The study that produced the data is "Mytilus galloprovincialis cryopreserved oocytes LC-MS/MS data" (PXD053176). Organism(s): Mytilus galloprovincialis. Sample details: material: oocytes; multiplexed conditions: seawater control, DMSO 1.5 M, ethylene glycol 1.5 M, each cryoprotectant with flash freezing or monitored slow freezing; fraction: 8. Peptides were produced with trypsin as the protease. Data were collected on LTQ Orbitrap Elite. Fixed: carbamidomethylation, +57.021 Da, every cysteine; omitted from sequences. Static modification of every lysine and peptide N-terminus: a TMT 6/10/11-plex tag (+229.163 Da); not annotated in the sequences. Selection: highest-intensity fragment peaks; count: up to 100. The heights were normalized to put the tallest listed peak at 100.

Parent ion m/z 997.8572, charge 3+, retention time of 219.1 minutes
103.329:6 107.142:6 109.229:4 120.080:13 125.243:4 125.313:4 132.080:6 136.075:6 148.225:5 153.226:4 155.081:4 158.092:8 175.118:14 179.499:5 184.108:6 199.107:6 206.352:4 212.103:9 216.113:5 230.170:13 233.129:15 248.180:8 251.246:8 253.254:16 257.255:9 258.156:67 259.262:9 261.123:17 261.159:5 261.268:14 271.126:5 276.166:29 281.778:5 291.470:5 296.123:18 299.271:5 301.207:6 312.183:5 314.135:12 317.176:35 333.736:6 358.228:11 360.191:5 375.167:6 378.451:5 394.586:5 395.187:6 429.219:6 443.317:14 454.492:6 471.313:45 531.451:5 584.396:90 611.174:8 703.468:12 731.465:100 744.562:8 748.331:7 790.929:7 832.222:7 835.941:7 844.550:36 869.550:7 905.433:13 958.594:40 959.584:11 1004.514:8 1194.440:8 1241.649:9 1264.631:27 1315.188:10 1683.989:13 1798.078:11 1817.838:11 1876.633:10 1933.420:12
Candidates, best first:
1) AGILFINPTDVGWNPYVQSWIDTR (high)
PTMs: only the fixed ones
Formula: C137[13C]4H208N33[15N]O38
Monoisotopic mass: 2990.5493 Da
Backbone bonds with an ion: 11 of 23
Measured neutral mass: 2990.550 Da
Order taken from the database: P8-N14, P15-Y16, V17-D22
Interpreted peaks: 120.080 (immonium F), 136.075 (immonium Y), 158.092 (y(1)-NH3), 175.118 (y(1)), 184.108 (internal-NP-CO), 199.107 (internal-PT), 212.103 (internal-NP), 230.170 (whole tag), 233.129 (internal-PY-CO), 258.156 (y(2)-H2O), 261.123 (internal-PY), 261.159 (internal-LF), 276.166 (y(2)), 296.123 (internal-PTD-H2O), 301.207 (b(1)), 314.135 (internal-PTD), 358.228 (b(2)), 360.191 (internal-PYV), 375.167 (internal-NPY), 443.317 (a(3)), 471.313 (b(3)), 584.396 (b(4)), 703.468 (a(5)), 731.465 (b(5)), 844.550 (b(6)), 958.594 (b(7)), 1004.514 (y(8)), 1264.631 (y(10))